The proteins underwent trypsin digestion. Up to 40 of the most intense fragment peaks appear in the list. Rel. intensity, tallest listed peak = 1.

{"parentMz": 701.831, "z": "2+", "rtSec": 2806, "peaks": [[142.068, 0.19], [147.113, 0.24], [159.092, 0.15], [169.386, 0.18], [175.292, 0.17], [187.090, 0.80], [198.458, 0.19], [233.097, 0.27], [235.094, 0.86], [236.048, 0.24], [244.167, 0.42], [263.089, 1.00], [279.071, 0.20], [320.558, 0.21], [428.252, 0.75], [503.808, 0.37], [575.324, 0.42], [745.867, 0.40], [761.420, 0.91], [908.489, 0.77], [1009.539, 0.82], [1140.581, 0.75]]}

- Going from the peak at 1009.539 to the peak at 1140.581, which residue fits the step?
  The residue matching the gap of 131.042 is methionine (M), residue mass 131.040.

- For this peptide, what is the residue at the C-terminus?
  K, that is, lysine.

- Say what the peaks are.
  y1	147.113
y2	244.167
y4	428.252
y5	575.324
y7	761.420
y8	908.489
y9	1009.539
y10	1140.581
b2	263.089
a2	235.094
internal-MT	233.097

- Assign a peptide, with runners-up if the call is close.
  MMMTFSVFPSPK, probability 99%

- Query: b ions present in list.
  b2.